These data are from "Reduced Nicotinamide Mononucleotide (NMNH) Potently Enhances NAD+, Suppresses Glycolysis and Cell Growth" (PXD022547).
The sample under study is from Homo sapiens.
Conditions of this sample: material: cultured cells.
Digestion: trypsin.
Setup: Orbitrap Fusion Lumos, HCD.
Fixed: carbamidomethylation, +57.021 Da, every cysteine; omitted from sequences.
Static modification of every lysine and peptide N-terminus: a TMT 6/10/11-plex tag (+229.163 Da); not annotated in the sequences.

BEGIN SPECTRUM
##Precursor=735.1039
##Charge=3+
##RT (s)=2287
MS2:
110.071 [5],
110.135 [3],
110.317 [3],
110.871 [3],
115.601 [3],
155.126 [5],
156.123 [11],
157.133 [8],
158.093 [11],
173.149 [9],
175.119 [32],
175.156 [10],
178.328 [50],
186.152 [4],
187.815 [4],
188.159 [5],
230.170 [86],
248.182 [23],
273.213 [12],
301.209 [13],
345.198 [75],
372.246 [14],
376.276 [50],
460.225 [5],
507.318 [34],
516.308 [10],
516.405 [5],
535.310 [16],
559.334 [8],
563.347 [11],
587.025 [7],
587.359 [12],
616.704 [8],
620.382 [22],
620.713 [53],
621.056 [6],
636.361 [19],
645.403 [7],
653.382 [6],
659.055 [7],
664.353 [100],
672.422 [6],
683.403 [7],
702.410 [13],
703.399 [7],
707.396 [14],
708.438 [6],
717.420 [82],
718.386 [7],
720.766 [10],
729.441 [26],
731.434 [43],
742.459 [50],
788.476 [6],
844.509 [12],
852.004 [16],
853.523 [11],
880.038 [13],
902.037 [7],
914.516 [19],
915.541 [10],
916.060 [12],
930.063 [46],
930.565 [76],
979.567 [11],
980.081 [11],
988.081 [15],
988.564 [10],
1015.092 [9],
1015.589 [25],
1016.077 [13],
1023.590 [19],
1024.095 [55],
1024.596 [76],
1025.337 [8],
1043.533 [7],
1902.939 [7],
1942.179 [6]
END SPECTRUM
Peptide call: N(deam)TKKEGDLIAAQAR (99%)
PTMs: deamidation on N1 | Calculated mass: 2202.2941 Da | Precursor error: -1.9 ppm | Bond coverage: 9 of 13 | Organism: Homo sapiens
Fragment ions: 230.170 (intact tag), 930.565 (y13 2+ M+1), 345.198 (b1), 742.459 (y7), 930.063 (y13 2+), 731.434 (b7 2+), 175.119 (y1), 729.441 (precursor-NH3 3+), 914.516 (y9), 880.038 (b10 2+), 844.509 (b9 2+), 979.567 (b12 2+), 158.093 (y1-NH3), 915.541 (b11 2+), 1015.092 (b13 2+), 1043.533 (y10), 645.403 (b5 2+)